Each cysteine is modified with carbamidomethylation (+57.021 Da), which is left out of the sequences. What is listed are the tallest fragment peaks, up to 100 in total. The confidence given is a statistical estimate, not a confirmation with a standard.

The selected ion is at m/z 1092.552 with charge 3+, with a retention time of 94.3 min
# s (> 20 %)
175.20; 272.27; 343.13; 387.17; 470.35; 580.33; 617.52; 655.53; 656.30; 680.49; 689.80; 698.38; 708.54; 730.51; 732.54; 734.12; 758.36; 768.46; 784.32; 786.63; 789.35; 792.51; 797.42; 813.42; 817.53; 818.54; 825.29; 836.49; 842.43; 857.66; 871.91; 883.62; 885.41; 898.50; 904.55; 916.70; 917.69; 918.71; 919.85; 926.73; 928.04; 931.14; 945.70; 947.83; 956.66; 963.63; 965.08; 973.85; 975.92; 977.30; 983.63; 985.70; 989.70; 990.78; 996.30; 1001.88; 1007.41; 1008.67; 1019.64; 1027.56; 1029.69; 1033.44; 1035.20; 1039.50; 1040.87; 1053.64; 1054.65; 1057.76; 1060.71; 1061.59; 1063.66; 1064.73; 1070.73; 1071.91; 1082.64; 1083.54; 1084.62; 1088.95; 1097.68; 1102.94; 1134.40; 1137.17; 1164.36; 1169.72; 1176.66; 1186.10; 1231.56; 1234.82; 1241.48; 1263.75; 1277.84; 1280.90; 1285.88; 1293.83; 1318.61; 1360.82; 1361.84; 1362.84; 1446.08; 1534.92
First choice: SALAPSAVAGTVEADSATAASSPSLFVSLEQGQR (prob. 90%)
Chemical formula: C139H227N39O52
Explained intensity: 22%
Bonds covered: 13 of 33
Source protein: Uncharacterized protein (TGME49_216580, A0A125YUQ2)
Residues: 625-658
Order not shown by the fragments: S1-L3, A4-A9, G10-T11, V12-A20, E30-Q33
Assignments: 1360.82 -> y12, 817.53 -> y7, 1063.66 -> y9, 272.27 -> b3, 1361.84 -> y12 iso1, 1534.92 -> y14, 175.20 -> y1, 916.70 -> y8, 1007.41 -> b23++, 1263.75 -> y11, 1064.73 -> y9 iso1, 617.52 -> y5, 470.35 -> y4-H2O, 1176.66 -> y10, 768.46 -> b9, 926.73 -> b11, 730.51 -> y6, 818.54 -> y7 iso1, 871.91 -> b20++

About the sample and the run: Sample from Toxoplasma gondii. Peptides were generated by digestion with trypsin. The instrument was Orbitrap Eclipse. Fragment m/z values are accurate only to about 0.5.